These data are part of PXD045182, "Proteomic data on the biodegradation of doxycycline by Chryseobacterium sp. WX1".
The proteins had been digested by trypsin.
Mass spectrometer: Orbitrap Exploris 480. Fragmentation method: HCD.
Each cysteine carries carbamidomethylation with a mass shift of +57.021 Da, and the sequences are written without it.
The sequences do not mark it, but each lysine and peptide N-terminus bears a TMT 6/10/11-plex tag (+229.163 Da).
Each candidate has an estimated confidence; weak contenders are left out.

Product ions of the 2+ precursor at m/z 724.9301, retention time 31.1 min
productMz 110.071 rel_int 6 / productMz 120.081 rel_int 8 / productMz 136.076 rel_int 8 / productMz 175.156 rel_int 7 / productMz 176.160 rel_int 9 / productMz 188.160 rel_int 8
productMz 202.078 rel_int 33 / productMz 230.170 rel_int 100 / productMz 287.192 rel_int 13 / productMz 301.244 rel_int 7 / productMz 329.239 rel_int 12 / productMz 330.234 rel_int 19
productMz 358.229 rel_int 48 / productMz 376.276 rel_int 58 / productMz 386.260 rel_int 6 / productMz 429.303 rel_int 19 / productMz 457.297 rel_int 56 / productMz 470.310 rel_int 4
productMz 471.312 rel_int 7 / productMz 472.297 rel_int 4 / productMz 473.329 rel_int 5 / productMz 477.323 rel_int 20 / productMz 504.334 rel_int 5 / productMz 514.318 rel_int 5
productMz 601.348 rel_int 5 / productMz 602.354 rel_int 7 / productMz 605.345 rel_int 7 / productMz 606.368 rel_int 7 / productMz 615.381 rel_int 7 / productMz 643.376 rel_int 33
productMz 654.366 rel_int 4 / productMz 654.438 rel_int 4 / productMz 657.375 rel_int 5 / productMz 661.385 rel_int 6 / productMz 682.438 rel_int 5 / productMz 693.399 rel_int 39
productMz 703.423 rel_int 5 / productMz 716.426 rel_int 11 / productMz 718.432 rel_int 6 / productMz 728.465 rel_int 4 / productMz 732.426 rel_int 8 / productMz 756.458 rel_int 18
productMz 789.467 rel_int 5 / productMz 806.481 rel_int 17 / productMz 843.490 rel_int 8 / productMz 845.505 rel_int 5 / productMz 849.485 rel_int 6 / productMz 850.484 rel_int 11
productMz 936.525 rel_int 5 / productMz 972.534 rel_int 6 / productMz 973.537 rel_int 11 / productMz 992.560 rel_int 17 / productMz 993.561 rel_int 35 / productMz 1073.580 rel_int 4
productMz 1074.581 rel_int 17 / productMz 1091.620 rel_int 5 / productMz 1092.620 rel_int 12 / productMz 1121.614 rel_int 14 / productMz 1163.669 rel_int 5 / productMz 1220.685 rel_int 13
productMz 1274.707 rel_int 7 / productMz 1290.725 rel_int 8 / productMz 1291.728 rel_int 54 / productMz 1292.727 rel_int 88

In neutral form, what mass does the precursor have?
From (m/z − 1.00728) × 2 we get 1447.846 Da.

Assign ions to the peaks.
376.276 -> y1 +K, 477.323 -> y2 +T, 606.368 -> y3 +E, 693.399 -> y4 +S, 806.481 -> y5 +L, 992.560 -> y6 +W, 1091.620 -> y7 +V, 287.192 -> b1 +G, 358.229 -> b2 +A, 457.297 -> b3 +V, 643.376 -> b4 +W, 756.458 -> b5 +L, 843.490 -> b6 +S, 972.534 -> b7 +E, 1073.580 -> b8 +T, 330.234 -> a2, 429.303 -> a3, 615.381 -> a4, 728.465 -> a5, 230.170 -> intact tag

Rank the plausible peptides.
#1 GAVWLSETK: confident, 99%

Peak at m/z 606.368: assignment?
The ion observed at m/z 606.368 is y3. It represents the last 3 residues (ETK), charge 1+.

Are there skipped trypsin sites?
None present.

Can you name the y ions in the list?
y1, y2, y3, y4, y5, y6 and y7.